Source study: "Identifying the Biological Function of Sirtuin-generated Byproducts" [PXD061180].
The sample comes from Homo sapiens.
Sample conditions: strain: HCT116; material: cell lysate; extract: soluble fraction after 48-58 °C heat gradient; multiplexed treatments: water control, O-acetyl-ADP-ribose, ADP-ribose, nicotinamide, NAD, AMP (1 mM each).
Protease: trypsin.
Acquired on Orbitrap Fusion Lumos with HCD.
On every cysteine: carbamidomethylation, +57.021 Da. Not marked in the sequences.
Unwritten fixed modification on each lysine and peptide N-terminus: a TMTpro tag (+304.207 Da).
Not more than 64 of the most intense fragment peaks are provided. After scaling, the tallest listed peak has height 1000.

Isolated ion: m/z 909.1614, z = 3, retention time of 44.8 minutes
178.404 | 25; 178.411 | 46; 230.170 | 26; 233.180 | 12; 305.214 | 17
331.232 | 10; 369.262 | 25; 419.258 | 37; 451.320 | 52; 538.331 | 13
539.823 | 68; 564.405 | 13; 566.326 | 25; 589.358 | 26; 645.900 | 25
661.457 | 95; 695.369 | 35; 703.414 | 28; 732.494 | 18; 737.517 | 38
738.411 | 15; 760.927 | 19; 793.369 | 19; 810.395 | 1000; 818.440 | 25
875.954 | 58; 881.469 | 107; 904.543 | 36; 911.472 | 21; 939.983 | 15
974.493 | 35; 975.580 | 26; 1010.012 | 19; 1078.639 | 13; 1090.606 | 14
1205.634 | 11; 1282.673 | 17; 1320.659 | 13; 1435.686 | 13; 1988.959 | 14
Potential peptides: {"KPEDVLDDDDAGS[Formyl]APLK": 0.90}
Modified residues: formylation on S13
Observed mass: 2724.462 Da
Order not shown by the fragments: P2-D4
Ion assignments:
305.214: whole tag
331.232: y3++
369.262: b1++
451.320: y1
539.823: b4++
564.405: y2
589.358: b5++
645.900: b6++
661.457: y3
703.414: b7++
732.494: y4
737.517: b1
760.927: b8++
818.440: b9++
875.954: b10++
904.543: y6
911.472: b11++
939.983: b12++
975.580: y7
1078.639: b4
1090.606: y8
1205.634: y9
1320.659: y10
1435.686: y11
1988.959: y16